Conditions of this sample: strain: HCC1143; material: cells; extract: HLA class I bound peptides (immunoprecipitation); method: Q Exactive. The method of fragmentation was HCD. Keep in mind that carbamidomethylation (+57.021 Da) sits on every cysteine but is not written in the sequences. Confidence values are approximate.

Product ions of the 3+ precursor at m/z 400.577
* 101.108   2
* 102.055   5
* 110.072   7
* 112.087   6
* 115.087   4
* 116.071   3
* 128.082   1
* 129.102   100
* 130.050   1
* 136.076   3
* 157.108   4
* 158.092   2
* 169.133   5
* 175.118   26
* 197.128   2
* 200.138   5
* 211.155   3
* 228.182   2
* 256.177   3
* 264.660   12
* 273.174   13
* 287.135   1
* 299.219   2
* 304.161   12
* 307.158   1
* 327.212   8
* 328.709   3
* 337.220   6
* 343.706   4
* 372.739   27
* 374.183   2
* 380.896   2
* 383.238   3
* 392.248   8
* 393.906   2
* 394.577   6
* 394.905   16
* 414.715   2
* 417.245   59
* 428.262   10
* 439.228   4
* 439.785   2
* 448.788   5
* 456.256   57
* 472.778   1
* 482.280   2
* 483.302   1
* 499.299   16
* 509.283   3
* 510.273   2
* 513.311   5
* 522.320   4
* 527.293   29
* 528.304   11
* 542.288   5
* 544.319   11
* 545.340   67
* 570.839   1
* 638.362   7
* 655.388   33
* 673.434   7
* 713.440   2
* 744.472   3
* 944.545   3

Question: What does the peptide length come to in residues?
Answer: Residue count: 10.

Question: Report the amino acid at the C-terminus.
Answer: R, arginine.

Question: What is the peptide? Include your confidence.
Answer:
1) RVAEAKKIER	0.99

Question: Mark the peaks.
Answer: 175.118: y1, 304.161: y2, 417.245: y3, 545.340: y4, 273.174: y4(2+), 673.434: y5, 337.220: y5(2+), 744.472: y6, 372.739: y6(2+), 944.545: y8, 472.778: y8(2+), 256.177: b2, 327.212: b3, 456.256: b4, 527.293: b5, 655.388: b6, 392.248: b7(2+), 448.788: b8(2+), 513.311: b9(2+), 157.108: y1-H2O, 158.092: y1-NH3, 287.135: y2-NH3, 264.660: y4-NH3(2+), 328.709: y5-NH3(2+), 439.228: b4-NH3, 509.283: b5-H2O, 638.362: b6-NH3, 383.238: b7-H2O(2+), 439.785: b8-H2O(2+), 228.182: a2, 299.219: a3, 428.262: a4, 499.299: a5, 394.577: precursor-H2O(3+), 394.905: precursor-NH3(3+), 200.138: AK internal, 101.108: imm(K), 102.055: imm(E), 112.087: imm(R-NH3)

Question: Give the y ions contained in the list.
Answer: y1, y2, y3, y4, y5, y6 and y8.